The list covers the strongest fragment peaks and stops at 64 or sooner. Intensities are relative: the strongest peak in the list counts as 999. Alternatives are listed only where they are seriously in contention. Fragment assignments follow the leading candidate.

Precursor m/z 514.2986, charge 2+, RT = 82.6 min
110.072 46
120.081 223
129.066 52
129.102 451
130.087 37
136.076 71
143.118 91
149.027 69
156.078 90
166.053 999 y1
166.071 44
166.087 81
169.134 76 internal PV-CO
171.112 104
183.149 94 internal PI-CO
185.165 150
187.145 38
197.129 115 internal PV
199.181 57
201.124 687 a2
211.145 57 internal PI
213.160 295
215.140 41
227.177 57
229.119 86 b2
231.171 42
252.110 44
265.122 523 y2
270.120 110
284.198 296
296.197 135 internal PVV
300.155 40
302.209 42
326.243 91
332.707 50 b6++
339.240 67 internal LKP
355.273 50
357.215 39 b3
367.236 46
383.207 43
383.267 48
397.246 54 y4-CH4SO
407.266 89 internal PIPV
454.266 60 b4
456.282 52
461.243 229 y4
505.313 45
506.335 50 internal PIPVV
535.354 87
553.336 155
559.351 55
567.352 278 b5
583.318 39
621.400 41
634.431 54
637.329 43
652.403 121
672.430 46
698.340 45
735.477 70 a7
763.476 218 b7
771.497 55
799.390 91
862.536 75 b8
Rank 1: DLKPIPVVM[+15.9949]
Confidence: firm, 99%
Lower-ranked matches: none
Modified residues: oxidation on M9
Formula: C47H82N10O13S
Monoisotopic mass: 1026.5784 Da
Precursor error: +4.2 ppm
Bond coverage: 7 of 8
From protein: Vitellogenin 3, phosvitinless isoform X1 (vtg3, A0AC58GPD5)
Position in protein: 304-312
Observed mass: 1026.583 Da
Peptide ends: one end was not made by the enzyme
Order taken from the database: D1-L2

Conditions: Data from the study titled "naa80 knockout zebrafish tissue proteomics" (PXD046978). Origin (species): Danio rerio. Conditions of this sample: material: gut; genotype: wild type. Digested with trypsin. Which instrument and fragmentation? Orbitrap Exploris 480 and HCD.